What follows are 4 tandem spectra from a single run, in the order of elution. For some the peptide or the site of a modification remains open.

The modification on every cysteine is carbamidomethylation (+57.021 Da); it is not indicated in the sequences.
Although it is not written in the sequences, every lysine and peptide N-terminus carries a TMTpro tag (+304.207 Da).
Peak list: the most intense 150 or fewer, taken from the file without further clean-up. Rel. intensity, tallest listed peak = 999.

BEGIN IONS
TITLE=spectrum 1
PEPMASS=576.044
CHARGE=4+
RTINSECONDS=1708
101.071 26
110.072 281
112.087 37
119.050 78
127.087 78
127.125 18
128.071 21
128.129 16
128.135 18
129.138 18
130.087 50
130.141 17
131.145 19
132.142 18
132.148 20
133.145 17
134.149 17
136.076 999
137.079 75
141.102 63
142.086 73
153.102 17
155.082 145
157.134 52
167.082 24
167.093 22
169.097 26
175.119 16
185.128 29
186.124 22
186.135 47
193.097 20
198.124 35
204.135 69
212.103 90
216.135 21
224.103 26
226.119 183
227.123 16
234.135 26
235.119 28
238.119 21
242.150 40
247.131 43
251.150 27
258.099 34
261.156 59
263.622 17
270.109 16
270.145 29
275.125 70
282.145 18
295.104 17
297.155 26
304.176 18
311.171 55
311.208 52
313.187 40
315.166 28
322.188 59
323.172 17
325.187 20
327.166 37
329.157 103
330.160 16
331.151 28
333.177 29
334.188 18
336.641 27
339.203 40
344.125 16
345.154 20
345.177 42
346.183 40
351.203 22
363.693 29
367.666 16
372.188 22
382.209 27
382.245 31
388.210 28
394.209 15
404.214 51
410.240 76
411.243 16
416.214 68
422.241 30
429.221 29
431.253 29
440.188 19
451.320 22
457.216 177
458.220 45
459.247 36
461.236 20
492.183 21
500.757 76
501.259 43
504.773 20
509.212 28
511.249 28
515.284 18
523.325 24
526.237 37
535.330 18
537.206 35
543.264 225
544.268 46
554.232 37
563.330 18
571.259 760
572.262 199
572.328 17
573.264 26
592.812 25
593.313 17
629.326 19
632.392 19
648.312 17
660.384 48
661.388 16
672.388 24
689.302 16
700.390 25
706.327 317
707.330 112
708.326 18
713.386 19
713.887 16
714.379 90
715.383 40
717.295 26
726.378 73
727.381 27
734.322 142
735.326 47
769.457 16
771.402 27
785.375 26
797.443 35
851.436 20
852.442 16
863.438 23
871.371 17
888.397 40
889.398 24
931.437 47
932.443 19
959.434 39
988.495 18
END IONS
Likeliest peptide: no confident match

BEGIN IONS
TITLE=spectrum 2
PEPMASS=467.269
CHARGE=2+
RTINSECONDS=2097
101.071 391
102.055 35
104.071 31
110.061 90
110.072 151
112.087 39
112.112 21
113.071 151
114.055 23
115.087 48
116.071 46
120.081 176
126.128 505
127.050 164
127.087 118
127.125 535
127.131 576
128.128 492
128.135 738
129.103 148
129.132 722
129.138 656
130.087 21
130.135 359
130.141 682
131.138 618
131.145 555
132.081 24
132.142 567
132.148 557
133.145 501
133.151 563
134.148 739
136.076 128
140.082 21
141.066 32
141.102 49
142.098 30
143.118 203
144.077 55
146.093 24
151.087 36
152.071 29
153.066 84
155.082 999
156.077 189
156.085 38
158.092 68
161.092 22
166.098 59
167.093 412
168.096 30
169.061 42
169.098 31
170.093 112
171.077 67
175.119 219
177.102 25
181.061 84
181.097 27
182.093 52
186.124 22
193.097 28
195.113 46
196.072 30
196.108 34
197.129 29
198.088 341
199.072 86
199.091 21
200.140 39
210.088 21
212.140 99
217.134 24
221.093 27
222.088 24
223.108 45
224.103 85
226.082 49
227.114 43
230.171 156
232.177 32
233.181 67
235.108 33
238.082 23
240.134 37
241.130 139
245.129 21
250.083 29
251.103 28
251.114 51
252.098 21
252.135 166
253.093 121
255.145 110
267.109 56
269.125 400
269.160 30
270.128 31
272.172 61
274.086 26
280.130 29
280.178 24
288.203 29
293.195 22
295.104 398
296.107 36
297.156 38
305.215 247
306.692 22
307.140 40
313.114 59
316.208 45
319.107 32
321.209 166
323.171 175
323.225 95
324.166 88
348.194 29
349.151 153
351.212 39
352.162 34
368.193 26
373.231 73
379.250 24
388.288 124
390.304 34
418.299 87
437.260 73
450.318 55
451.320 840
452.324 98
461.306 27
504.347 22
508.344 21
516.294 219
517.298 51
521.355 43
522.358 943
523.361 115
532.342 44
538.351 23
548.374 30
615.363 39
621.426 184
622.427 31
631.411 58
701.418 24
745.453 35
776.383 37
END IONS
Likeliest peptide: unknown

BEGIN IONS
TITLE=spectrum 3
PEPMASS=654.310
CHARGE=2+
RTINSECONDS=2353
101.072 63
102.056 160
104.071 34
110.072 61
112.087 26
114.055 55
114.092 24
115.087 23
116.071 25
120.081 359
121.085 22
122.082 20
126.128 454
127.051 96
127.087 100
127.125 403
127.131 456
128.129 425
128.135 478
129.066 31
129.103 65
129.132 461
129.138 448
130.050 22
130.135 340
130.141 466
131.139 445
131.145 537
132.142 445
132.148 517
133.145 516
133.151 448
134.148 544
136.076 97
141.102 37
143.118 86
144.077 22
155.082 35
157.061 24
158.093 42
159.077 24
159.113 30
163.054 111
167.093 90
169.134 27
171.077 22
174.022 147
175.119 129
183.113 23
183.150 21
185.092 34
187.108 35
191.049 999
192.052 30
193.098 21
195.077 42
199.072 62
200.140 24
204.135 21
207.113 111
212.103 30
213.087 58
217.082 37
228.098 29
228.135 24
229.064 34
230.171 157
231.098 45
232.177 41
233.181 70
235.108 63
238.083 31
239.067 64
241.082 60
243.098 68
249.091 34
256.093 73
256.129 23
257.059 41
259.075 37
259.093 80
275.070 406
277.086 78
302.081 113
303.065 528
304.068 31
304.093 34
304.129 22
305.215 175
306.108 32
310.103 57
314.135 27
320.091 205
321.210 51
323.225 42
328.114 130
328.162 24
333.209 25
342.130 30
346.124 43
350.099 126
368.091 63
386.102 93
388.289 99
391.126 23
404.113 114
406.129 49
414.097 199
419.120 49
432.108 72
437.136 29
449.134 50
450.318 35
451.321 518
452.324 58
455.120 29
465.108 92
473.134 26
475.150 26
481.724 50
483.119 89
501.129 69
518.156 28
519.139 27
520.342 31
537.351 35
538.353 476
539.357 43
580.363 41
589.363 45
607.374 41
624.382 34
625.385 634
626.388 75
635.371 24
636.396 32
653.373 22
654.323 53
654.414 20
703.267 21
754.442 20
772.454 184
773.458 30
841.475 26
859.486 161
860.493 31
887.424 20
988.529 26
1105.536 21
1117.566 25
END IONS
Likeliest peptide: unassigned

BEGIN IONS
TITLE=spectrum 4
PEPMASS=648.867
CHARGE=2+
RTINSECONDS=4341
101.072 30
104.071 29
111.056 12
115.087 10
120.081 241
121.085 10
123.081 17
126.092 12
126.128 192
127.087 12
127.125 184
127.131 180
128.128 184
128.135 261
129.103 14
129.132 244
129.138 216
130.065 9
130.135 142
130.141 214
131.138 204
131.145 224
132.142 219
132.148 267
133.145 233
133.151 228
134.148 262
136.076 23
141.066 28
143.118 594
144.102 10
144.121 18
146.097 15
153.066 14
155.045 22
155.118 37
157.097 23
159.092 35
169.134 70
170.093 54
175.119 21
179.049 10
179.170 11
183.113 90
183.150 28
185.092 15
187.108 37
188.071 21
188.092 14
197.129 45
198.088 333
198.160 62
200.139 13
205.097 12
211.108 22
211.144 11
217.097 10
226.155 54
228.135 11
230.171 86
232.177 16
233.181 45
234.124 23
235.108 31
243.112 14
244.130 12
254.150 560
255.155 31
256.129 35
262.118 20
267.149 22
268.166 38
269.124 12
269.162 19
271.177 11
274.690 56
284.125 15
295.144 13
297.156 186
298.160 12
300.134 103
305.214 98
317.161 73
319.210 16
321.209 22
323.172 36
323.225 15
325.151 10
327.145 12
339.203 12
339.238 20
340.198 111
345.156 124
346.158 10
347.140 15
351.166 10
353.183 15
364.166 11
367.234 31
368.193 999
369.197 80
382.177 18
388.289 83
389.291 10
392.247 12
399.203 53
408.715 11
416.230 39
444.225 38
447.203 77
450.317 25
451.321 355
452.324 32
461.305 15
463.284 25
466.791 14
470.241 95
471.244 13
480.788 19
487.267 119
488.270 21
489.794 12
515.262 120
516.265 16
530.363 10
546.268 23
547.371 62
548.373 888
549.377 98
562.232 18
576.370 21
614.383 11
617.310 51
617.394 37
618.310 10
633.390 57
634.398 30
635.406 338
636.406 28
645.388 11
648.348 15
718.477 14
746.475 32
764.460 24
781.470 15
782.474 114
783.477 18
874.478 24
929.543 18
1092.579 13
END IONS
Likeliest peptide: unknown

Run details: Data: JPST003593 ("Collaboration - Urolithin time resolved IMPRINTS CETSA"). Organism of origin: Homo sapiens. HEK293 cells treated, heat-challenged (IMPRINTS-CETSA), soluble proteins digested, TMT16-labelled, pooled and fractionated offline; fractions analysed by LC-MS/MS on a Q Exactive. Recorded for this sample: strain: HEK293; material: cells; fraction: 18. Proteins were subjected to digestion with trypsin. Mass spectrometer: Q Exactive. Fragmentation method: HCD.